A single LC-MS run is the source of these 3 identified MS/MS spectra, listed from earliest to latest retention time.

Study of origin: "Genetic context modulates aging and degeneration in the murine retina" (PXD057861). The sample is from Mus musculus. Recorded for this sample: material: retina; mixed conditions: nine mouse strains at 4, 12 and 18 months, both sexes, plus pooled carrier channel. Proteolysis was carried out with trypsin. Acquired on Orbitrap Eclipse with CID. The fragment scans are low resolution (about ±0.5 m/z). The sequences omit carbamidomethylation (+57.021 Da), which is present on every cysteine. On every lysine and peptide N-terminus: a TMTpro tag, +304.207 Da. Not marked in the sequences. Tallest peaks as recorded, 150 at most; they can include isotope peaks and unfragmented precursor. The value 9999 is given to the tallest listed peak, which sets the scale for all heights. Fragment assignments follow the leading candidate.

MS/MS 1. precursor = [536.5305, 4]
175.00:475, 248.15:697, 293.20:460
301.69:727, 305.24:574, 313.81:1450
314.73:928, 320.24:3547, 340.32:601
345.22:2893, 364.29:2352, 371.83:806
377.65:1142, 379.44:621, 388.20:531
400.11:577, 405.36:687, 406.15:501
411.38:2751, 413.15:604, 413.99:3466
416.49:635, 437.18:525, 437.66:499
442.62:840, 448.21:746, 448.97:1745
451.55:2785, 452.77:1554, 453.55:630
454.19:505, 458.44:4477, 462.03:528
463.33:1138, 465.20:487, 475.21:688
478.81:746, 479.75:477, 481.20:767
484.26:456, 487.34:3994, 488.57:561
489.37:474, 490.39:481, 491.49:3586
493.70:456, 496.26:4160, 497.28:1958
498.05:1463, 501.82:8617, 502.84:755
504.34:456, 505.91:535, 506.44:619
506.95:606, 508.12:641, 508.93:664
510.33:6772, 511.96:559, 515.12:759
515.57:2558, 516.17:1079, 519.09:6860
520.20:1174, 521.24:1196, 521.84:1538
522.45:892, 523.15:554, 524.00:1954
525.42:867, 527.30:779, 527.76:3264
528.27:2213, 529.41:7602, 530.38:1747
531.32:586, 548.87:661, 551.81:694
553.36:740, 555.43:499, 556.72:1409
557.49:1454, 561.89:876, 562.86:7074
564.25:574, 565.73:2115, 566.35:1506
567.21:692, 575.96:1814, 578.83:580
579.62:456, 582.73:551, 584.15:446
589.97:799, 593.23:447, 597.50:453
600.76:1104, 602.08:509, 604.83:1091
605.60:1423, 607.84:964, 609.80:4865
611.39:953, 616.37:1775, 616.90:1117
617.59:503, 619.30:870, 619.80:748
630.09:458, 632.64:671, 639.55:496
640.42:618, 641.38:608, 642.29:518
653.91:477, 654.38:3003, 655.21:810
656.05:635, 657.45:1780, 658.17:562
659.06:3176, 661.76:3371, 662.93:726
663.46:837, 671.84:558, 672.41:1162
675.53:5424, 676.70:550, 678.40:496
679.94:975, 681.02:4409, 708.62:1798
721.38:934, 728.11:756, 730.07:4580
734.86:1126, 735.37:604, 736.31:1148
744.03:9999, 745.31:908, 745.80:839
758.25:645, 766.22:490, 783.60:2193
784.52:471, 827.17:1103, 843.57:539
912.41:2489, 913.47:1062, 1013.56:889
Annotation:
  345.22 y3
  458.44 y4
  529.41 y5
  657.45 y6
  565.73 y10(2+)
  616.37 y11(2+)
  681.02 y12(2+)
  745.31 y13(2+)
  827.17 y14(2+)
  654.38 b2
  783.60 b3
  912.41 b4
  1013.56 b5
  575.96 b6(2+)
  611.39 b7(2+)
  675.53 b8(2+)
  744.03 b9(2+)
  562.86 b11(3+)
  463.33 a1
  530.38 y5 iso1
  655.21 b2 iso1
  784.52 b3 iso1
  913.47 b4 iso1
Call: WYEETHAQHQALGIR
Reliability: 0.99
Mods: only the fixed ones
Observed mass: 2142.093 Da
Residues the ladder does not order: G13-R15

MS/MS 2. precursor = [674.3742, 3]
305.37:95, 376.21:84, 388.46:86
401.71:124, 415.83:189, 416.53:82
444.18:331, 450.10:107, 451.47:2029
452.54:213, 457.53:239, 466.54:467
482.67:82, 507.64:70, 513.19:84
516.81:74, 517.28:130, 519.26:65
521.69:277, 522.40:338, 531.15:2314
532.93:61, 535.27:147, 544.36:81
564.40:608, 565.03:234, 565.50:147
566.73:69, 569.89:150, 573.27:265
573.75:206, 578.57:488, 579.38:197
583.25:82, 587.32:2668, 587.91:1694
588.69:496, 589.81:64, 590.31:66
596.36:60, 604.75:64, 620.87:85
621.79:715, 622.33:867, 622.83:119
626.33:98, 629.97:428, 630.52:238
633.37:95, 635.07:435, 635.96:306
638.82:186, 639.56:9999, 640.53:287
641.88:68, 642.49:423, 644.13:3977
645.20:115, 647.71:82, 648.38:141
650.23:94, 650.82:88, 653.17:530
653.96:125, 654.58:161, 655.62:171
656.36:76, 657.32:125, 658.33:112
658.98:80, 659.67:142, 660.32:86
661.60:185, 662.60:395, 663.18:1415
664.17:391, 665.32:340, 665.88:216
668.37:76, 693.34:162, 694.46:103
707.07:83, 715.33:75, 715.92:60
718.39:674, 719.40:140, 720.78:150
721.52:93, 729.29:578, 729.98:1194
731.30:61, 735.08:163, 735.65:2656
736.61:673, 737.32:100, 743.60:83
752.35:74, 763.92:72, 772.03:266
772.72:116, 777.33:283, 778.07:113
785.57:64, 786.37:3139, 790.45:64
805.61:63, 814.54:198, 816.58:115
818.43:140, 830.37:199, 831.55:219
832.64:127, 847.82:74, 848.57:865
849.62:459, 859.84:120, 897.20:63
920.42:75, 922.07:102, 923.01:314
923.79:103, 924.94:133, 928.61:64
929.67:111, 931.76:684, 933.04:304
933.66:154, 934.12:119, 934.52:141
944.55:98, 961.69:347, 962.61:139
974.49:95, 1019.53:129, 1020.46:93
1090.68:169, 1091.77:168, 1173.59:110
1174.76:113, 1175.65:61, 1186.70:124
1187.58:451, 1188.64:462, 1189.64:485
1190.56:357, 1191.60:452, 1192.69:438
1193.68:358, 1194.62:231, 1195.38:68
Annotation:
  451.47 y1
  564.40 y2
  735.65 y4
  848.57 y5
  961.69 y6
  931.76 b5
  531.15 b6(2+)
  587.32 b7(2+)
  644.13 b8(2+)
  786.37 b11(2+)
  452.54 y1 iso1
  736.61 y4 iso1
  849.62 y5 iso1
  962.61 y6 iso1
Call: CNNHTELLGNLK
Reliability: 0.99
Mods: only the fixed ones
Observed mass: 2020.101 Da
Residues the ladder does not order: C1-T5, G9-N10

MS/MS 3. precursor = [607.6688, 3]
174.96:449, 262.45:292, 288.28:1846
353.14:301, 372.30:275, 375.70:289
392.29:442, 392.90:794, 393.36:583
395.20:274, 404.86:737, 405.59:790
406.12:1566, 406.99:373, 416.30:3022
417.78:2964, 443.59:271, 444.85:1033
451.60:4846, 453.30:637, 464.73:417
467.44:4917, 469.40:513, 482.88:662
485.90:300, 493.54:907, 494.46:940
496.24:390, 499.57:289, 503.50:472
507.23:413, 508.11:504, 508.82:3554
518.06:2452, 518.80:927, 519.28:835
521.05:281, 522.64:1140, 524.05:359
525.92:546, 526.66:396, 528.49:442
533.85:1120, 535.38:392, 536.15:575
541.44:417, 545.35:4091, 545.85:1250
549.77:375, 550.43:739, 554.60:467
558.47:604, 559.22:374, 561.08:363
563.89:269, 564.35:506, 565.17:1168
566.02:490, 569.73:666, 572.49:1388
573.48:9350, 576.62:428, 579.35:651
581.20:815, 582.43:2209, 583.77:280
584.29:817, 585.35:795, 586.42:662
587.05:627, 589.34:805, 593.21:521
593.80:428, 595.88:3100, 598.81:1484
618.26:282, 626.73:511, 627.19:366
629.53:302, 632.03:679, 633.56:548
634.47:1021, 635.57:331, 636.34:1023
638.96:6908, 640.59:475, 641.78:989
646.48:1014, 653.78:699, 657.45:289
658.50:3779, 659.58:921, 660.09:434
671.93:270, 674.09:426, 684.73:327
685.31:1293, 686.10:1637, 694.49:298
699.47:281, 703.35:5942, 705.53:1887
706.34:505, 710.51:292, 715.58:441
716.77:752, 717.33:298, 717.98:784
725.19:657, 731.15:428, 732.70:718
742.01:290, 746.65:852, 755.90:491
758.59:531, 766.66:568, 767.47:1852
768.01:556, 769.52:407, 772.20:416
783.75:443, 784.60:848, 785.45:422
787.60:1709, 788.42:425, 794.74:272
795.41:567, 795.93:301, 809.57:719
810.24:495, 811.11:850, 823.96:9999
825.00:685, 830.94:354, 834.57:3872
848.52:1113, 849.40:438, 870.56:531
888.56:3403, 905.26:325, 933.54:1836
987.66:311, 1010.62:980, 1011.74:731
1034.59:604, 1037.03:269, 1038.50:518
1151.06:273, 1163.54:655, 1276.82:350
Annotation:
  288.28 y2
  416.30 y3
  545.35 y4
  658.50 y5
  787.60 y6
  888.56 y7
  444.85 y7(2+)
  987.66 y8
  494.46 y8(2+)
  634.47 b3
  705.53 b4
  834.57 b5
  417.78 b5(2+)
  933.54 b6
  467.44 b6(2+)
  1034.59 b7
  518.06 b7(2+)
  582.43 b8(2+)
  1276.82 b9
  638.96 b9(2+)
  703.35 b10(2+)
  767.47 b11(2+)
  823.96 b12(2+)
  508.82 b7-H2O(2+)
  573.48 b8-H2O(2+)
  635.57 b3 iso1
  659.58 y5 iso1
  706.34 b4 iso1
  788.42 y6 iso1
Call: ESIAEVTELEQIR
Reliability: 0.99
Mods: only the fixed ones
Observed mass: 1819.985 Da
Residues the ladder does not order: E1-I3